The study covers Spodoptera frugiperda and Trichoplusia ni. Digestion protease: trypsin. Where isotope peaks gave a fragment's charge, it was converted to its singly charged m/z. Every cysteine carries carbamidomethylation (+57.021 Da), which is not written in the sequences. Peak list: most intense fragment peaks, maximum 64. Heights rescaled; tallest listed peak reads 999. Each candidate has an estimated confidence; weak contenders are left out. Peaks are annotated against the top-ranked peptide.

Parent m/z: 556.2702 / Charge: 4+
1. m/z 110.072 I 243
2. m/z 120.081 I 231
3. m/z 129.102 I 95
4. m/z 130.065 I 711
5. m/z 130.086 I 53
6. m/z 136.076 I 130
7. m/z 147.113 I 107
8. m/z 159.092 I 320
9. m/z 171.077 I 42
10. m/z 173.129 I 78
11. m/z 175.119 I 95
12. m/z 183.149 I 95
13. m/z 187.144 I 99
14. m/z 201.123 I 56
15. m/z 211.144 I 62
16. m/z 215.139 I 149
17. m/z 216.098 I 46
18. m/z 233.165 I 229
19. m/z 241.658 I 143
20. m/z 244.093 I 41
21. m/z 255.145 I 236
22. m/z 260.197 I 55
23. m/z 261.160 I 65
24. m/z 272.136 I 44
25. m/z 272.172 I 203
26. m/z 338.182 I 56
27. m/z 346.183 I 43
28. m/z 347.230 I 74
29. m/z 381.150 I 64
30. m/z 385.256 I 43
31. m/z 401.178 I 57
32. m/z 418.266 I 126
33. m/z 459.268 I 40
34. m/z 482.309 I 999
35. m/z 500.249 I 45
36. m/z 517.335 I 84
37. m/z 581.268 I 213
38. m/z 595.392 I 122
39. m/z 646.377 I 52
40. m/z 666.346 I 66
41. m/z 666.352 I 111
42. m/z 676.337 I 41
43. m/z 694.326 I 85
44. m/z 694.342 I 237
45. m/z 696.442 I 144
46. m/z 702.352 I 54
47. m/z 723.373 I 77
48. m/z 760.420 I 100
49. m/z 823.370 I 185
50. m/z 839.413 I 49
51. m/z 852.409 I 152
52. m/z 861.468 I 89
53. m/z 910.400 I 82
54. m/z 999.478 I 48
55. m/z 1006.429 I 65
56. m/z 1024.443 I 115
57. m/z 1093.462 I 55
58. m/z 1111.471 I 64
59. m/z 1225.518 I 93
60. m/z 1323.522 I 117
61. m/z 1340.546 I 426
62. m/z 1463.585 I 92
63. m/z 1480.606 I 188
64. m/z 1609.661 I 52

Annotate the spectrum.
175.119 y1 +R, 272.172 y2 +P, 385.256 y3 +L, 482.309 y4 +P, 241.658 y4^2, 595.392 y5 +I, 696.442 y6 +T, 272.136 b2 +RD, 401.178 b3 +E, 500.249 b4 +V, 694.326 b6 +GH, 823.370 b7 +E, 910.400 b8 +S, 1024.443 b9 +N, 1111.471 b10 +S, 1225.518 b11 +N, 1340.546 b12 +D, 255.145 y2-NH3, 1006.429 b9-H2O, 1093.462 b10-H2O, 1323.522 b12-NH3, 1609.661 b14-H2O, 183.149 int IP-CO, 187.144 int TI-CO, 211.144 int IP, 215.139 int TI, 110.072 immonium H, 159.092 immonium W

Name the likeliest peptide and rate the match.
RDEVGHESNSNDWTIPLPR - 99%

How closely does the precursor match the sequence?
Computed m/z 556.2701, giving +0.2 ppm error.